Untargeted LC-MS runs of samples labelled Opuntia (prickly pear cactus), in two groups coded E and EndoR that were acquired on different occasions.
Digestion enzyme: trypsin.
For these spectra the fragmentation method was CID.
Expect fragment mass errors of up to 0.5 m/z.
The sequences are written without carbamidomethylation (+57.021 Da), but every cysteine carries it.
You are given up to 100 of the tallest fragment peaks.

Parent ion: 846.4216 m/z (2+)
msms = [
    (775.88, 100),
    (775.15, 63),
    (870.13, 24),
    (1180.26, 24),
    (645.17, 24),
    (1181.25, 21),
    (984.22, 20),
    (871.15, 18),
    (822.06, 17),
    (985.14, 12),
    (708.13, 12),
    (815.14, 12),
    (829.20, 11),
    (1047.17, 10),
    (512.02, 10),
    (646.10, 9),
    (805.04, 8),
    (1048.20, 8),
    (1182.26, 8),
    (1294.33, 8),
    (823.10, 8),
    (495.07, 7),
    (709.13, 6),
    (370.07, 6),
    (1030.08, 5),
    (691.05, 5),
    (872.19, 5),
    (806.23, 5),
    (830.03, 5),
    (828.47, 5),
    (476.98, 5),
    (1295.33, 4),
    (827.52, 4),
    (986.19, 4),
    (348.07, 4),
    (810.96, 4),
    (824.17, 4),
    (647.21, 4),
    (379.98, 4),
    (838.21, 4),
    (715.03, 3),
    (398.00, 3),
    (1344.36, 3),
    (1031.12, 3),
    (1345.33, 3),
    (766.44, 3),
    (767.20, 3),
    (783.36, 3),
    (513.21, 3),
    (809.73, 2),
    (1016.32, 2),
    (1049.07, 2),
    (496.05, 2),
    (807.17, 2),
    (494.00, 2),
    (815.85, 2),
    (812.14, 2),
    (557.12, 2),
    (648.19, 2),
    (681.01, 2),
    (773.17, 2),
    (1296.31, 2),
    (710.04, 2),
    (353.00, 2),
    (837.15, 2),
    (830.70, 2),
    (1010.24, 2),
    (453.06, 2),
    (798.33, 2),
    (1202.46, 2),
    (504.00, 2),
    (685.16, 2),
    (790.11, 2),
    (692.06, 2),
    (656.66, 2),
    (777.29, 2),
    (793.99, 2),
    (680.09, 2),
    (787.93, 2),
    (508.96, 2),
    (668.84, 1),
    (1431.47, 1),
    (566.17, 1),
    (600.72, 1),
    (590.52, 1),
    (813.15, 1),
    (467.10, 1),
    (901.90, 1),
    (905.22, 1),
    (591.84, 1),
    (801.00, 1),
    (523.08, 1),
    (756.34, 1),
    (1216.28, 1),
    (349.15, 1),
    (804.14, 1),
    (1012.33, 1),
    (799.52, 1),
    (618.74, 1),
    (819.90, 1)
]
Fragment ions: 775.15 y15²⁺; 870.13 y8; 1180.26 y11; 645.17 y6; 1181.25 y11 isotope; 984.22 y9; 822.06 b9; 985.14 y9 isotope; 708.13 b8; 1047.17 b11; 512.02 b6; 646.10 y6 isotope; 805.04 b9-NH3; 1048.20 b11 isotope; 1294.33 y12; 823.10 b9 isotope; 495.07 b6-NH3; 709.13 b8 isotope; 370.07 a5; 691.05 b8-NH3; 806.23 b9-NH3 isotope; 476.98 y4; 1295.33 y12 isotope; 379.98 b5-H2O; 398.00 b5; 1344.36 b14; 1345.33 b14 isotope; 513.21 b6 isotope; 496.05 b6-NH3 isotope; 494.00 b6-H2O; 692.06 b8-NH3 isotope
Peptide call: AAPSANPVNPQPAESNK
Assignment confidence: secure
Modified residues: none
Backbone bonds with an ion: 8 of 16
Measured neutral mass: 1690.829 Da